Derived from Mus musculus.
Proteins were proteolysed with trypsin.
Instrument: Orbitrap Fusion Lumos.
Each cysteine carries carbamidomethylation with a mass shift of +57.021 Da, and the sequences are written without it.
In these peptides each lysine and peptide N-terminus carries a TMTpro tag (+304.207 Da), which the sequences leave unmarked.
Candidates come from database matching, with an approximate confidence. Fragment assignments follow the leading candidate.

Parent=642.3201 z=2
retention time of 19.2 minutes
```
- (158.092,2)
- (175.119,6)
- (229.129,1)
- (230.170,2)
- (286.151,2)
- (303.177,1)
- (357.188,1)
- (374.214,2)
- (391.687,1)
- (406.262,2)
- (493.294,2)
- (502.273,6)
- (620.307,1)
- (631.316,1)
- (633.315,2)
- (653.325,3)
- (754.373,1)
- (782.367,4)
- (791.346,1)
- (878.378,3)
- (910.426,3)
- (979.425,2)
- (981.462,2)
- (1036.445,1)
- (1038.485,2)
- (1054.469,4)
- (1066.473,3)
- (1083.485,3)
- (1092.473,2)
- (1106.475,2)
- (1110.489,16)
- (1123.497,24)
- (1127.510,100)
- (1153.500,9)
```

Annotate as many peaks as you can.
175.119 y1 +R, 303.177 y3 +GA, 374.214 y4 +A, 502.273 y5 +Q, 631.316 y6 +E, 791.346 y7 +C, 878.378 y8 +S, 406.262 b1 +T, 493.294 b2 +S, 653.325 b3 +C, 782.367 b4 +E, 910.426 b5 +Q, 981.462 b6 +A, 1038.485 b7 +G, 158.092 y1-NH3, 229.129 y2-NH3, 286.151 y3-NH3, 357.188 y4-NH3, 754.373 a4, 633.315 p-H2O++

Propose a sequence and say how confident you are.
TSCEQAGAR - 99%

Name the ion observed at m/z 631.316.
mz=631.316; ion=y6; description=the last 6 residues (EQAGAR), charge 1+

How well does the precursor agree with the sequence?
The deviation from the calculated m/z of 642.3203 is -0.3 ppm.

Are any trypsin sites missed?
No missed sites.

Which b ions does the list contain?
b1, b2, b3, b4, b5, b6 and b7.